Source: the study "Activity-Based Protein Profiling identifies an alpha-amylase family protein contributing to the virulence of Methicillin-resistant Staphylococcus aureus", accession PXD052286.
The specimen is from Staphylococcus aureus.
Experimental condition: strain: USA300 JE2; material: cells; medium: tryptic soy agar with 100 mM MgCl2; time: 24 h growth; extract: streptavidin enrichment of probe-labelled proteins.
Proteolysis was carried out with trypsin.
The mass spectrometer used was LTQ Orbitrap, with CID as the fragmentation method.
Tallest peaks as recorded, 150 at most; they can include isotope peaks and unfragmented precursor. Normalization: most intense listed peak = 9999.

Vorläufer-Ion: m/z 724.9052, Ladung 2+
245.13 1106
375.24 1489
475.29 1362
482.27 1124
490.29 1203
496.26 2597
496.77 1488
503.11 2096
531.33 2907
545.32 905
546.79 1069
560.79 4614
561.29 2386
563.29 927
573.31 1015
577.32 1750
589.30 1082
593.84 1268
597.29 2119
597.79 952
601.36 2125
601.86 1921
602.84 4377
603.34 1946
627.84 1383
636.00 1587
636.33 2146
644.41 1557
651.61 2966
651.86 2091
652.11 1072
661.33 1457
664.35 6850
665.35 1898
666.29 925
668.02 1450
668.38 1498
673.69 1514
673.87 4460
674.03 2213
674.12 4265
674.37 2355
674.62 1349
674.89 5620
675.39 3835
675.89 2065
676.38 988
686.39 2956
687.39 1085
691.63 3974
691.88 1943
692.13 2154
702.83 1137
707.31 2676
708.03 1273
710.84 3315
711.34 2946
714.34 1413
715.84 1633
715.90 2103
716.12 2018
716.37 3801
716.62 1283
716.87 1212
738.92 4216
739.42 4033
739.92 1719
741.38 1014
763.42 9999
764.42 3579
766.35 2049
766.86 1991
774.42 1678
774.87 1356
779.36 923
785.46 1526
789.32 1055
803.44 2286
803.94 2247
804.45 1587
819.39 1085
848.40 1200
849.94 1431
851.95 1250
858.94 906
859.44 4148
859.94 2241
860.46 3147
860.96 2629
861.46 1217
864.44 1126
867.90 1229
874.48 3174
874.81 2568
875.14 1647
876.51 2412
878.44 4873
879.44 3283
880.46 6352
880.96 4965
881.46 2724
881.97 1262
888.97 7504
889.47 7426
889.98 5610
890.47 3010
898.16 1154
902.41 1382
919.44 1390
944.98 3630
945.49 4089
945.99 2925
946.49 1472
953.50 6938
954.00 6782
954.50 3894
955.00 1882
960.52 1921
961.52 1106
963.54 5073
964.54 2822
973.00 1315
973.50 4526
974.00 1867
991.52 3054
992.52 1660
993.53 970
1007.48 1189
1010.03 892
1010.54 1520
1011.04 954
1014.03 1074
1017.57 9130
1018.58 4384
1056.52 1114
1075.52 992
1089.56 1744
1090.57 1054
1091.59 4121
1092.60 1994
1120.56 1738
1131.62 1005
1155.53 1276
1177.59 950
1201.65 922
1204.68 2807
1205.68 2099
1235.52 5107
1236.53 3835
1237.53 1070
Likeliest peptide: LMIQSIVSSELTK
Probability: 0.99
Elemental formula: C63H113N15O21S
Theoretical neutral mass: 1447.7956 Da
Explained intensity: 18%
Bond coverage: 9 of 12
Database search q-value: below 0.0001
Source protein: Phosphoglucomutase (pgcA, Q99RE2)
Species: Staphylococcus aureus
Neutral mass: 1447.796 Da
Assignments: 490.29: y4, 577.32: y5, 664.35: y6, 763.42: y7, 876.51: y8, 963.54: y9, 482.27: y9++, 1091.59: y10, 1204.68: y11, 602.84: y11++, 245.13: b2, 573.31: b5, 686.39: b6, 785.46: b7, 1201.65: b11, 593.84: y11-H2O++, 668.38: b6-H2O, 715.90: p-H2O++, 603.34: y11++ M+1, 665.35: y6 M+1, 687.39: b6 M+1, 764.42: y7 M+1, 964.54: y9 M+1, 1092.60: y10 M+1, 1205.68: y11 M+1